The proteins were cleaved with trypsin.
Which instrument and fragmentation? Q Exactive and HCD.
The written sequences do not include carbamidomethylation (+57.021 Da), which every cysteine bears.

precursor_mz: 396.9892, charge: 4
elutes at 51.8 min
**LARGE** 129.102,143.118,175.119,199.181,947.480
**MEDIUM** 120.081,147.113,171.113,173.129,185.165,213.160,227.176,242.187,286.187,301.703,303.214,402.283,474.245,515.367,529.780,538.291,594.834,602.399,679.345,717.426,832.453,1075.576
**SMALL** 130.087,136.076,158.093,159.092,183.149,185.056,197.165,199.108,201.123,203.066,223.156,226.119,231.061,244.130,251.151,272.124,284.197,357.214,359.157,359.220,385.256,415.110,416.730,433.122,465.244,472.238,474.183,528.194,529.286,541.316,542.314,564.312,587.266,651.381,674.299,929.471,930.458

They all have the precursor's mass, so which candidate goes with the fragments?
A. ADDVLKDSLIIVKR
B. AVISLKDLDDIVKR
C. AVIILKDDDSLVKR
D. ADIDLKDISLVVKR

It's C: AVIILKDDDSLVKR. The b and y ions that match come to 4 for A, 7 for B, 18 for C and 3 for D.

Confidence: confident
Assigned peaks: y1 (175.119) | y2 (303.214) | y3 (402.283) | y4 (515.367) | y5 (602.399) | y5(2+) (301.703) | y6 (717.426) | y6(2+) (359.220) | y7 (832.453) | y7(2+) (416.730) | y8 (947.480) | y8(2+) (474.245) | y9 (1075.576) | y9(2+) (538.291) | y10(2+) (594.834) | y11(2+) (651.381) | b2 (171.113) | b3 (284.197) | y1-NH3 (158.093) | y2-NH3 (286.187) | y3-NH3 (385.256) | y8-H2O (929.471) | y8-NH3 (930.458) | y9-H2O(2+) (529.286) | y9-NH3(2+) (529.780) | a2 (143.118) | SL-CO internal (173.129) | DS-H2O internal (185.056) | VI-CO internal (185.165) | II-CO internal (199.181) | SL internal (201.123) | DS internal (203.066) | VI internal (213.160) | II internal (227.176) | DD internal (231.061) | LK internal (242.187) | KD internal (244.130) | LKD internal (357.214) | KDD internal (359.157) | DDDS internal (433.122) | LKDD internal (472.238) | KDDD internal (474.183)